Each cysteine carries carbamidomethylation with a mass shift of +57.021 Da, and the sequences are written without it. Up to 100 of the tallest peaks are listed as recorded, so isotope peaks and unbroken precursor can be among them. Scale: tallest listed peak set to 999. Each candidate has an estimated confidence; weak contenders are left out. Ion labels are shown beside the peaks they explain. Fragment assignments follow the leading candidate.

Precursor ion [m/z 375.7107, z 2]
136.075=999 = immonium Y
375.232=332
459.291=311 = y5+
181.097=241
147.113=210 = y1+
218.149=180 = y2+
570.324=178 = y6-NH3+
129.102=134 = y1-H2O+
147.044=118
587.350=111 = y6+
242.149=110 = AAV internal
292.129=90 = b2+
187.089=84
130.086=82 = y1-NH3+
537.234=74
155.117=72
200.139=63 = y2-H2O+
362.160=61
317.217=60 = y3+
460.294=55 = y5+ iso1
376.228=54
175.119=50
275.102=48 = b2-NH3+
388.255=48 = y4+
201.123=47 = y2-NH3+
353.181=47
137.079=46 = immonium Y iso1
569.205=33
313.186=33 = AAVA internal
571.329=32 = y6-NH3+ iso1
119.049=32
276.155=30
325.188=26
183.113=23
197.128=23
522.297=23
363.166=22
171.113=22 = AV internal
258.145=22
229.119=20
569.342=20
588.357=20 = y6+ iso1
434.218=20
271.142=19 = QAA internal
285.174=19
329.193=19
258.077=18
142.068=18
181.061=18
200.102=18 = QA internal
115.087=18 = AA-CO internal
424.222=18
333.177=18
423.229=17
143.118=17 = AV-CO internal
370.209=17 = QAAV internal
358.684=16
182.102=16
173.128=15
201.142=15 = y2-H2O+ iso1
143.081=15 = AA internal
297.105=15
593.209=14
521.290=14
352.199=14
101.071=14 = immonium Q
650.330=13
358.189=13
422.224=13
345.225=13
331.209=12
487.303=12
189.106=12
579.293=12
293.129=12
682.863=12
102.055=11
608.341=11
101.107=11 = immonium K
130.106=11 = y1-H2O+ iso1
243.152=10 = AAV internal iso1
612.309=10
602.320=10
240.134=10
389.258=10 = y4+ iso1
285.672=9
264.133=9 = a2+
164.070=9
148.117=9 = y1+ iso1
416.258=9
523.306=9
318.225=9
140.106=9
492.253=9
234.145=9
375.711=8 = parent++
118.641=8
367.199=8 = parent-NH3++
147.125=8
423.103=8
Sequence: YQAAVAK
Conf.: confident, 99%
PTMs: none
Error: -0.5 ppm
Cleavages seen: 6 of 6
Precursor neutral mass: 749.407 Da
Order not fixed by the main ion series: none

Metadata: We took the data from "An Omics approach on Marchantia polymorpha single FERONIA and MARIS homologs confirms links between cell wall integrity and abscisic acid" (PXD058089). Sample origin: Marchantia polymorpha. Sample conditions: run type: fraction series; material: thallus with rhizoids; pooled conditions: Tak-1, Tak-2, Mpfer-1, Mpmri-1; extract: strong cation exchange fractionation; fraction: SCX fraction 5. The enzyme used for digestion was trypsin. Acquisition details: instrument Q Exactive Plus, fragmentation HCD.